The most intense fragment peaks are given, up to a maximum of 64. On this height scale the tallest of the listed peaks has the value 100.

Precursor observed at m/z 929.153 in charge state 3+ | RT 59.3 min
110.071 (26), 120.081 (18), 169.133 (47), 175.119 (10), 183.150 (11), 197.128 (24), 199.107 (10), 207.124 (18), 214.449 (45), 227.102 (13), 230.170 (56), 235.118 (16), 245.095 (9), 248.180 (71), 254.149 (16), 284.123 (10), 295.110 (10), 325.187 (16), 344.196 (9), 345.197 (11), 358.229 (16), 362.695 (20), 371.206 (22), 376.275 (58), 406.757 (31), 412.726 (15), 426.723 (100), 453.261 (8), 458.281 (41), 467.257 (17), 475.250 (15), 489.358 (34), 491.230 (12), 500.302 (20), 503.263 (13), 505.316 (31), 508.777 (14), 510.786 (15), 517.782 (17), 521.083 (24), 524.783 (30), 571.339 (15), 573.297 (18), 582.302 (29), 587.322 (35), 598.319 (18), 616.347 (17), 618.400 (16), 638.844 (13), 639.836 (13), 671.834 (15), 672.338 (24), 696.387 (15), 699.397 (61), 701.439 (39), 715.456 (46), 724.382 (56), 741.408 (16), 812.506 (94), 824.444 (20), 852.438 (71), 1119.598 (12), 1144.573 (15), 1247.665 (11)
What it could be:
1) [TMT6plex]-LDEHQPVFM[Oxidation]PVGAFC[Carbamidomethyl]PPLEK[TMT6plex], very strong
Mods: a TMT 6/10/11-plex tag on the N-terminus, oxidation on M9, carbamidomethylation on C15 and a TMT 6/10/11-plex tag on K20; Calculated monoisotopic mass: 2784.4385 Da; Intensity explained: 60%; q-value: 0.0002; Neutral mass: 2784.437 Da
Interpreted peaks: Imm-H 110.071, Imm-F 120.081, internal PV-CO 169.133, internal PV 197.128, tag ion 230.170, internal M[Oxidation]P 245.095, internal PVG 254.149, internal FM[Oxidation] 295.110, internal QPV 325.187, internal PVF 344.196, y4++ 358.229, b4++ 362.695, y1 376.275, y5++ 406.757, b5++ 426.723, b2 458.281, b6++ 475.250, internal PVFM[Oxidation] 491.230, y2 505.316, b7++ 524.783, b3 587.322, b8++ 598.319, y3 618.400, b9++ 671.834, a4 696.387, y4 715.456, b4 724.382, y5 812.506, a5 824.444, b5 852.438, y7 1119.598, y9 1247.665

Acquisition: Proteolysis: trypsin.